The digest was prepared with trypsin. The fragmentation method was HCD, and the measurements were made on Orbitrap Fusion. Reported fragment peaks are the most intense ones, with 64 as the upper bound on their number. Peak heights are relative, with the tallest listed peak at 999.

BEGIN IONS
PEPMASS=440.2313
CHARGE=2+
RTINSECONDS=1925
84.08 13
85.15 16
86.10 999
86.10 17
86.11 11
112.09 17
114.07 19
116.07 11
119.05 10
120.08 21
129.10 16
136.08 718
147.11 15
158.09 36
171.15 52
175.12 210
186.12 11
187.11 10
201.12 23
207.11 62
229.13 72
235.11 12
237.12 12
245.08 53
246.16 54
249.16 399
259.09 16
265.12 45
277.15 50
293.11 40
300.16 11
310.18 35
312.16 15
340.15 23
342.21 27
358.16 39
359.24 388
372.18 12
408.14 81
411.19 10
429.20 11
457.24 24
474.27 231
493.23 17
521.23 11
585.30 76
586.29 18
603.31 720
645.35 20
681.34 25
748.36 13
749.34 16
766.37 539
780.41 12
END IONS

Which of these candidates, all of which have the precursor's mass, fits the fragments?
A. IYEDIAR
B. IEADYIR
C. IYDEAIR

Answer: A

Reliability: 99%
Ions assigned: 175.12 (y1 +R) | 246.16 (y2 +A) | 359.24 (y3 +I) | 474.27 (y4 +D) | 603.31 (y5 +E) | 766.37 (y6 +Y) | 277.15 (b2 +IY) | 521.23 (b4 +ED) | 158.09 (y1-NH3) | 229.13 (y2-NH3) | 342.21 (y3-NH3) | 457.24 (y4-NH3) | 585.30 (y5-H2O) | 586.29 (y5-NH3) | 748.36 (y6-H2O) | 749.34 (y6-NH3) | 249.16 (a2) | 493.23 (a4) | 245.08 (ED internal) | 265.12 (YE-CO internal) | 293.11 (YE internal) | 300.16 (DIA internal) | 340.15 (EDI-H2O internal) | 358.16 (EDI internal) | 408.14 (YED internal) | 429.20 (EDIA internal) | 86.10 (imm L/I) | 112.09 (imm R-NH3) | 136.08 (imm Y)